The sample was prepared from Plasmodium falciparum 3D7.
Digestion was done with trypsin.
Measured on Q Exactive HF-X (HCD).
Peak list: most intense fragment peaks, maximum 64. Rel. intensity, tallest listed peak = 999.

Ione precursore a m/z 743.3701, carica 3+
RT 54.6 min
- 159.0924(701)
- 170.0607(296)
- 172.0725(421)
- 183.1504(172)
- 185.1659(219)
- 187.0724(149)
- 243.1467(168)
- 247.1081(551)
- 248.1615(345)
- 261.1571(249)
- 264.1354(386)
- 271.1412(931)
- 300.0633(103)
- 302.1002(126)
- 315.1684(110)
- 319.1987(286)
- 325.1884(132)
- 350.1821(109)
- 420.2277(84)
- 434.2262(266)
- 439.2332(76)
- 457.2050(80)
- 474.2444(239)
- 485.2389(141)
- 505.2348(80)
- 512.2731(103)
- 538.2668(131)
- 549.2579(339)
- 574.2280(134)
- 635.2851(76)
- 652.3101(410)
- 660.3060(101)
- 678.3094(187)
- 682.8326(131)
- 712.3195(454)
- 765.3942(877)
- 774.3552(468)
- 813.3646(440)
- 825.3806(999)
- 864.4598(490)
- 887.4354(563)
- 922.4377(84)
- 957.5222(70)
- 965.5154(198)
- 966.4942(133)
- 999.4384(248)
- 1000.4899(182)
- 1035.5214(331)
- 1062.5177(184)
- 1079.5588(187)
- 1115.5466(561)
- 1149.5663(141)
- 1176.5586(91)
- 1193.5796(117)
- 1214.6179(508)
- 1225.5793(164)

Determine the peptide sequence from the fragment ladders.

The precursor's neutral mass is 2227.088 Da, given m/z 743.3701 and charge 3+.

y ions, from the C-terminus, starting at water plus a proton (19.018):
y2 261.1571: +242.1393 = a gap (could be E + L/I, or K + N, in either order)
y4 538.2668: +277.1097 = a gap (could be N + Y, in either order)
y5 652.3101: +114.0433 = N
y6 765.3942: +113.0841 = L/I
y7 864.4598: +99.0656 = V
y8 965.5154: +101.0556 = T
y9 1079.5588: +114.0434 = N
Step from the last y ion to MH+: 1148.54 = a stretch that the mass alone does not identify

The b series is read from the N-terminus and starts from a proton (1.007):
b 420.2277: +419.2204 = a stretch that the mass alone does not identify
b 678.3094: +258.0817 = tentatively E + E
b 825.3806: +147.0712 = F
b 922.4377: +97.0571 = P
b 1035.5214: +113.0837 = L/I
b 1149.5663: +114.0449 = N

Reading, N- to C-terminus: [419.2204 Da][258.0817 Da]FPLNNTVLN[277.1097 Da][242.1393 Da] (unresolved stretches are given as masses). Any L could be I.

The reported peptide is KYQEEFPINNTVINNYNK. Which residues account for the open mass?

419.2204: KYQ, 419.217 by calculation
258.0817: EE, 258.085 by calculation
277.1097: NY, 277.106 by calculation
242.1393: NK, 242.138 by calculation
The peptide's calculated mass is 2227.091 Da.

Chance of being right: 0.99
Ion assignments:
243.1467 → y2-H2O
261.1571 → y2
315.1684 → internal NTV
325.1884 → internal PIN
420.2277 → b3
439.2332 → internal PINN
538.2668 → y4
635.2851 → y5-NH3
652.3101 → y5
660.3060 → b5-H2O
678.3094 → b5
682.8326 → b11++
765.3942 → y6
825.3806 → b6
864.4598 → y7
922.4377 → b7
965.5154 → y8
1035.5214 → b8
1062.5177 → y9-NH3
1079.5588 → y9
1149.5663 → b9
1176.5586 → y10-NH3